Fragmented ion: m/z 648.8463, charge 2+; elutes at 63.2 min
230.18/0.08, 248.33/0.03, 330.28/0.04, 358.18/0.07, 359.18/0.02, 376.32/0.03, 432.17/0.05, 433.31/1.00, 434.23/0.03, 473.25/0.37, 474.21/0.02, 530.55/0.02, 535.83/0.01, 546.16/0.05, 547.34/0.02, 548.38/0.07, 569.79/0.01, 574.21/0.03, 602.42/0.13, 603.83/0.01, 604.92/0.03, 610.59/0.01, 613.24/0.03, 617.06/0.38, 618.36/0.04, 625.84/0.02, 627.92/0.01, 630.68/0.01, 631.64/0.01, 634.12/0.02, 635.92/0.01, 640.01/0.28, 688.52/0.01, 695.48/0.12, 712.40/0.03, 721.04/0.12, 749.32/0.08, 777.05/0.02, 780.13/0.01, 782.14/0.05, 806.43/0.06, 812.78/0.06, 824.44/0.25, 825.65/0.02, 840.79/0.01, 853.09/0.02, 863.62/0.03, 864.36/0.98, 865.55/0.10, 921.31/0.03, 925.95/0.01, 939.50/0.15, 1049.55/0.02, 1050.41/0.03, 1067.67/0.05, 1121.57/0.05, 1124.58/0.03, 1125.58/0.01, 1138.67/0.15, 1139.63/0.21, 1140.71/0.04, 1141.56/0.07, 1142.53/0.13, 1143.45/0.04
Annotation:
376.32: y1 +K[TMT6plex]
433.31: y2 +G
548.38: y3 +D
695.48: y4 +F
824.44: y5 +E
939.50: y6 +D
473.25: b2 +[TMT6plex]-QD
602.42: b3 +E
749.32: b4 +F
864.36: b5 +D
806.43: y5-H2O
330.28: a1
640.01: precursor-H2O(2+)
434.23: y2 iso1
474.21: b2 iso1
865.55: b5 iso1
Candidate peptides:
1. [TMT6plex]-QDEFDGK[TMT6plex] - 99%
Molecular formula: C51[13C]8H91N11[15N]2O19
Mass error: +1.3 ppm
Explained intensity: 63%
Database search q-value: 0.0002
Source protein: Ras-related protein Rap-1 (PAPYR_7758, A0ABQ8UHZ1)
Location: 42-48
Order not shown by the fragments: none

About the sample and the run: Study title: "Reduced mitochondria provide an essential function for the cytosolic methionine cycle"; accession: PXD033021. Sample source (organism): Paratrimastix pyriformis. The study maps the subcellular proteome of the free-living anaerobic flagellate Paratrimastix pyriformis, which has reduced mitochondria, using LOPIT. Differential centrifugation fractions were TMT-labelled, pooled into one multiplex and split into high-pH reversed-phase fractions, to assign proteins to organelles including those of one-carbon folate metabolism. The proteins were cleaved with trypsin. Acquisition: CID on Orbitrap Fusion. Expect fragment mass errors of up to 0.5 m/z.